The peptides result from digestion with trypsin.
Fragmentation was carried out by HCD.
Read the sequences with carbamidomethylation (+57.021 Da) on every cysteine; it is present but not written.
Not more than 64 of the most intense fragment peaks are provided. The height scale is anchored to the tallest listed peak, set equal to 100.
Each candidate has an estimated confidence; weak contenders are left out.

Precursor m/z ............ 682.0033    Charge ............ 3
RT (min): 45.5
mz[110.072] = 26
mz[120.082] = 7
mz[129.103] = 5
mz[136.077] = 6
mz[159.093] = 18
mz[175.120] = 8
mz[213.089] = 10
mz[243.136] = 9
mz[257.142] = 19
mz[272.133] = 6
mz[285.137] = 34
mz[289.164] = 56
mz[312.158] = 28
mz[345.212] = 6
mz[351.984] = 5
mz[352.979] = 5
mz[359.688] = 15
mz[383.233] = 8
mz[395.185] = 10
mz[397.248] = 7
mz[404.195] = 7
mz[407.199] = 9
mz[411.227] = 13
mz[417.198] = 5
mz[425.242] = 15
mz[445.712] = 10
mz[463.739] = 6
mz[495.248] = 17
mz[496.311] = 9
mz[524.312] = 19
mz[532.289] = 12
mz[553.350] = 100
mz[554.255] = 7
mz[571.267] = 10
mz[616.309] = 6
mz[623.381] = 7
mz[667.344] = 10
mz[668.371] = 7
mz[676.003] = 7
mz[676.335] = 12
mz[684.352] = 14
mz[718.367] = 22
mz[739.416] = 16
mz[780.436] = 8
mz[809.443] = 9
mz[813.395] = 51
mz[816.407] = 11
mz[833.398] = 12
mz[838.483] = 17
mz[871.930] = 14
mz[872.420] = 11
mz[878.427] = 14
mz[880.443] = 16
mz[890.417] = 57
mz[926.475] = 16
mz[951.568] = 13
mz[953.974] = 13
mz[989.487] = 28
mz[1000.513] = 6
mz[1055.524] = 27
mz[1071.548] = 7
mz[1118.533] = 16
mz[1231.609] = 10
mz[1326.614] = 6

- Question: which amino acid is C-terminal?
  Arginine, i.e. R.

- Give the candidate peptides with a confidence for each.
  - HFQGTLELEVGDWKDNR: 0.99

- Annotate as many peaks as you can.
  y1 +R 175.120 | y2 +N 289.164 | y3 +D 404.195 | y4 +K 532.289 | y5 +W 718.367 | y5^2+ 359.688 | y6 +D 833.398 | y6^2+ 417.198 | y7 +G 890.417 | y7^2+ 445.712 | y8 +V 989.487 | y8^2+ 495.248 | y9 +E 1118.533 | y10 +L 1231.609 | y10^2+ 616.309 | y14^2+ 816.407 | y15^2+ +Q 880.443 | y16^2+ +F 953.974 | b2 +HF 285.137 | b5 +QGT 571.267 | b6 +L 684.352 | b7 +E 813.395 | b7^2+ 407.199 | b8 +L 926.475 | b8^2+ 463.739 | b9 +E 1055.524 | b15^2+ 878.427 | y15-NH3^2+ 871.930 | b3-H2O 395.185 | a2 257.142 | precursor-H2O^3+ 676.003 | precursor-NH3^3+ 676.335 | internal LE 243.136 | immonium H 110.072 | immonium F 120.082 | immonium W 159.093